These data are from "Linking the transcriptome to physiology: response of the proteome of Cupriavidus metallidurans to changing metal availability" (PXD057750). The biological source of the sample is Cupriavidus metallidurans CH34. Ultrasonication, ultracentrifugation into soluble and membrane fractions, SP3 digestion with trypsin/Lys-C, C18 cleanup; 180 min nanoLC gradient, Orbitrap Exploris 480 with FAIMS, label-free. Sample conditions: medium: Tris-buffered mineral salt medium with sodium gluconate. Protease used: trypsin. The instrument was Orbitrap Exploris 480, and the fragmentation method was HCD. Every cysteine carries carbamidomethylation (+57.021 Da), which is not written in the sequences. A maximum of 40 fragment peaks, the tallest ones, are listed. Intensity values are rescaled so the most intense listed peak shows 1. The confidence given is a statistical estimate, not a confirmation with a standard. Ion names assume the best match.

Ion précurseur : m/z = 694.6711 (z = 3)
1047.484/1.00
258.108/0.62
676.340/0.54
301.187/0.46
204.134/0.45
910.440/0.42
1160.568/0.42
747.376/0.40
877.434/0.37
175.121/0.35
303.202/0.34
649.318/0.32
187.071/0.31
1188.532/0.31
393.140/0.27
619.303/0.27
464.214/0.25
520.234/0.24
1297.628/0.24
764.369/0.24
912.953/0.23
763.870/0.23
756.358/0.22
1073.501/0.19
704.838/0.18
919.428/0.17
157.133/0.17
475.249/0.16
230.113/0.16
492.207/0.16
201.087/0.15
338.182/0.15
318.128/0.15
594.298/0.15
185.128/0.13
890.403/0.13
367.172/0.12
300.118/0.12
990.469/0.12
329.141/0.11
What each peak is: 175.121 [y1], 520.234 [y4], 619.303 [y5], 756.358 [y6], 919.428 [y7], 990.469 [y8], 1047.484 [y9], 1160.568 [y10], 1297.628 [y11], 649.318 [y11(2+)], 763.870 [y13(2+)], 877.434 [y16(2+)], 912.953 [y17(2+)], 258.108 [b3], 704.838 [y12-17(2+)], 230.113 [a3], 187.071 [int(GE)], 201.087 [int(EA)], 367.172 [int(TQH)], 764.369 [y13(2+) iso1]
Candidate: AGEAGGITQHIGAYHVETDR [near certain]
Mods: none; Precursor error: -0.6 ppm; Share of listed intensity explained: 54%; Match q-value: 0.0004; Protein: Translation initiation factor IF-2 (infB, Q1LLR6); Taxon: Cupriavidus metallidurans; Neutral mass: 2080.991 Da